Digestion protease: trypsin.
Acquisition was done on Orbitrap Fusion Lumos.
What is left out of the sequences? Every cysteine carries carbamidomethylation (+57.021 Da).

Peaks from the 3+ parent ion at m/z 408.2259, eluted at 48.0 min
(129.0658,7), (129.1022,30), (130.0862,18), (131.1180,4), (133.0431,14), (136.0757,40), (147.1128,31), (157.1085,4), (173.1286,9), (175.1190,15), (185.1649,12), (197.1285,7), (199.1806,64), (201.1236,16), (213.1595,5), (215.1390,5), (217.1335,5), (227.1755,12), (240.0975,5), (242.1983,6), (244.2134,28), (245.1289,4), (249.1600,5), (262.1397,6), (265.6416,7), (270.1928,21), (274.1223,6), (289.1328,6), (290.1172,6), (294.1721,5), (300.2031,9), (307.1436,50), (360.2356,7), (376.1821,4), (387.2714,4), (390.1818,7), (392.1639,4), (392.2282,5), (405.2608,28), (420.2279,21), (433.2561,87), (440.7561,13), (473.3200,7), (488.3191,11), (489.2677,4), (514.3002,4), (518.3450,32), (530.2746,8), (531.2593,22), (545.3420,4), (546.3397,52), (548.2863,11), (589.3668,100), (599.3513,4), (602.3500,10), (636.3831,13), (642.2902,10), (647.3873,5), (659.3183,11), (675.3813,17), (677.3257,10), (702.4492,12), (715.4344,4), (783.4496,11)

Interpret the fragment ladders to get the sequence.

The precursor sits at m/z 408.2259 with charge 3+, so the neutral mass is 1221.656 Da.

y series read C-terminus first; origin at water plus a proton (19.018):
y1 147.1128: +128.0950 = K
y2 307.1436: +160.0308 = C(+57.02)
y3 420.2279: +113.0843 = L/I
y4 548.2863: +128.0584 = Q
y5 677.3257: +129.0394 = E
How far from the last y ion to MH+? 545.34 = an unresolved gap

From the N-terminus, the b series, with one proton (1.007) as its origin:
b2 270.1928: +269.1855 = tentatively L/I + R, order unknown
b3 433.2561: +163.0633 = Y
b4 546.3397: +113.0836 = L/I
b5 675.3813: +129.0416 = E

Result: [gap 269.1855]YLEQLCK, incomplete where a mass is shown. L = Leu or Ile.

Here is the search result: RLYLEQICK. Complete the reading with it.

The gap of 269.1855 is RL, calculated 269.185.
Its calculated mass is 1221.654 Da, and the precursor gives 1221.656.

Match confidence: high, 99%
Peak labels: y1-H2O (129.10), y1-NH3 (130.09), immonium C(cam) (133.04), immonium Y (136.08), y1 (147.11), b3(2+) (217.13), a2 (242.20), b2 (270.19), internal IC (274.12), y2-H2O (289.13), y2-NH3 (290.12), y2 (307.14), a3 (405.26), y3 (420.23), b3 (433.26), a4 (518.35), y4-H2O (530.27), y4-NH3 (531.26), b4 (546.34), y4 (548.29), a5 (647.39), y5-H2O (659.32), b5 (675.38), y5 (677.33)
Likely co-fragmented peptide: EDTPFYIGKR, charge 3, m/z 409.21; its peaks: y1 (175.12), y3 (360.24), y4 (473.32), y5 (636.38), y6 (783.45)